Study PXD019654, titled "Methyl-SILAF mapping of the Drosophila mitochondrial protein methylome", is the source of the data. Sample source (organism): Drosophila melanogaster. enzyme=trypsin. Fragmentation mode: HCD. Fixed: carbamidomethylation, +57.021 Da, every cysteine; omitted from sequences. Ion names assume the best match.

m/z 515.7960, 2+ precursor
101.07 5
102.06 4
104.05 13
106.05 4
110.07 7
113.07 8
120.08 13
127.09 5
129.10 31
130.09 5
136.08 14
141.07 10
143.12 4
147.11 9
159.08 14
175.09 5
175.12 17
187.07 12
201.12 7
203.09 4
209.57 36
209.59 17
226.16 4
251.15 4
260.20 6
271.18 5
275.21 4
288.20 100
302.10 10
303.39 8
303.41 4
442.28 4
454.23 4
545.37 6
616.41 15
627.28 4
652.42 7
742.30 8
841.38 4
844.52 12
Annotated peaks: 147.11 -> y1; 260.20 -> y2; 545.37 -> y5; 616.41 -> y6; 844.52 -> y8; 187.07 -> b2; 302.10 -> b3; 129.10 -> y1-18; 130.09 -> y1-17; 159.08 -> a2; 102.06 -> Imm-E
Top hit: GEDLATAILK
P(correct): 0.99
PTMs: none | Formula: C45H79N11O16 | Precursor error: +6.6 ppm | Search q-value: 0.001 | Source protein: Transitional endoplasmic reticulum ATPase TER94 (TER94, Q7KN62) | Protein positions: 6-15